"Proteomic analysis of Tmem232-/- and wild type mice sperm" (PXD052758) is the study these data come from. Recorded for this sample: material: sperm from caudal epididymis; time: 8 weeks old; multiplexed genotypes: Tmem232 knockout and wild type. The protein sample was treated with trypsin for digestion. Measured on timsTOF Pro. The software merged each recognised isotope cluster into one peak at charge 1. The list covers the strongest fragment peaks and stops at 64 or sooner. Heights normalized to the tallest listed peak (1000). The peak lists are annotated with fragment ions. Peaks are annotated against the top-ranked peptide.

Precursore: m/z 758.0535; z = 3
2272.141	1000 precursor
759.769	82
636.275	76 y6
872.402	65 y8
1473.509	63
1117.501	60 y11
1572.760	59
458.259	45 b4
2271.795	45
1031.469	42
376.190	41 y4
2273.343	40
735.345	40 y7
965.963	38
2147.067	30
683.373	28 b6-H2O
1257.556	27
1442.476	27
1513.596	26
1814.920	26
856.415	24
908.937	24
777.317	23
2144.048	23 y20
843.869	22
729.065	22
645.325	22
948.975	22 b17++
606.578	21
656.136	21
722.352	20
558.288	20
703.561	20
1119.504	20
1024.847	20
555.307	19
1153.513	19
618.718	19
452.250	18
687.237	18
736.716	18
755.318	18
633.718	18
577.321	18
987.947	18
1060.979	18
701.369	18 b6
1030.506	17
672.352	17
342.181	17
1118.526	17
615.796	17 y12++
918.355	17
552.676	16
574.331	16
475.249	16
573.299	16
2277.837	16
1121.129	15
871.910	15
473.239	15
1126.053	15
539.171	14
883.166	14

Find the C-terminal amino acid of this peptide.
Arginine (R).

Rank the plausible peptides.
KTLDKDPMLLSGTHVMEGSGR
Probability correct: 99%

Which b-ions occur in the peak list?
b4, b6 and b17.

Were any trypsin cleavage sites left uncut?
Cleavage was missed after K1 and K5, for a total of 2.

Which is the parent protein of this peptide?
Plasma membrane calcium-transporting ATPase 4 (Atp2b4, Q6Q477), residues 248 to 268.

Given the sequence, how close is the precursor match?
Against the calculated m/z of 758.0523, the error is +1.6 ppm.